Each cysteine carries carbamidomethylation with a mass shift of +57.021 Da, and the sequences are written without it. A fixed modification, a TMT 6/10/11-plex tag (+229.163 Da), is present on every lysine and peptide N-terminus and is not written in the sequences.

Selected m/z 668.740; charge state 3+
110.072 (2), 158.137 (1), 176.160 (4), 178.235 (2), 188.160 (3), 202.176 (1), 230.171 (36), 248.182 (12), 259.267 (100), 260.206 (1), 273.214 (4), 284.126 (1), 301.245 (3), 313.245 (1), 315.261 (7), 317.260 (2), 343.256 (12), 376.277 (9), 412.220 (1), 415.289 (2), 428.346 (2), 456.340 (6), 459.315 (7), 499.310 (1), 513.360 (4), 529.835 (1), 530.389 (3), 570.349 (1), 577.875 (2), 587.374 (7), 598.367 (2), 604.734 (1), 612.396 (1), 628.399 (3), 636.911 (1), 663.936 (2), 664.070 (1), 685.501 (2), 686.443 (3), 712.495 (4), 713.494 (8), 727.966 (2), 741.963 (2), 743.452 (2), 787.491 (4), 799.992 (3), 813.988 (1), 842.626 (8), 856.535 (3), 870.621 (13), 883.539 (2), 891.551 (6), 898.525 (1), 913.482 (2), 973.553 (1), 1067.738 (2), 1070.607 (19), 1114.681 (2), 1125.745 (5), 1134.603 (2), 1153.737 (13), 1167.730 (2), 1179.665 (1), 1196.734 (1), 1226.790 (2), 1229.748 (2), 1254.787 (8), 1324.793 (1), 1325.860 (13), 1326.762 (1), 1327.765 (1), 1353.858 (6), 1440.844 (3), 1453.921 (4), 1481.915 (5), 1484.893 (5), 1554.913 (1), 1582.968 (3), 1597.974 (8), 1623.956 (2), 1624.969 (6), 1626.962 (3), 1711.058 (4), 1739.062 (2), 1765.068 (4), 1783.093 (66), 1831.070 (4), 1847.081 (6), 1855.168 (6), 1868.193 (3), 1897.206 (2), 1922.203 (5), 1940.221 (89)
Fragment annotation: 376.277: y1 +K, 1134.603: y8, 343.256: b1 +L, 456.340: b2 +I, 513.360: b3 +G, 870.621: b4 +K, 1153.737: b7 +PGE, 1254.787: b8 +T, 1353.858: b9 +V, 1481.915: b10 +Q, 459.315: y2-CH4SO, 587.374: y3-CH4SO, 686.443: y4-CH4SO, 787.491: y5-CH4SO, 973.553: y7-CH4SO, 1070.607: y8-CH4SO, 1484.893: y10-CH4SO, 1597.974: y11-CH4SO, 315.261: a1, 428.346: a2, 842.626: a4, 1125.745: a7, 1226.790: a8, 1325.860: a9, 1453.921: a10, 230.171: whole tag
Peptide: LIGKPGETVQM[Oxidation]K (0.90)
Elemental formula: C81[13C]12H161N18[15N]3O24S | Backbone bonds with an ion: 9 of 11 | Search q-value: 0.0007 | From protein: Signal peptidase I T (sipT, P71013) | Protein positions: 95-106 | Protein's organism: Bacillus subtilis | Stretches of unproven order: P5-E7

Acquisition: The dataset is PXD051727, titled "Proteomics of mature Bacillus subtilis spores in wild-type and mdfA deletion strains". The origin of the sample is Bacillus subtilis PY79. Sample conditions: strain: PY79; material: mature spores; extract: high pH reversed-phase peptide fraction; fraction: 7. Peptides were generated by digestion with trypsin. Instrument = Orbitrap Fusion.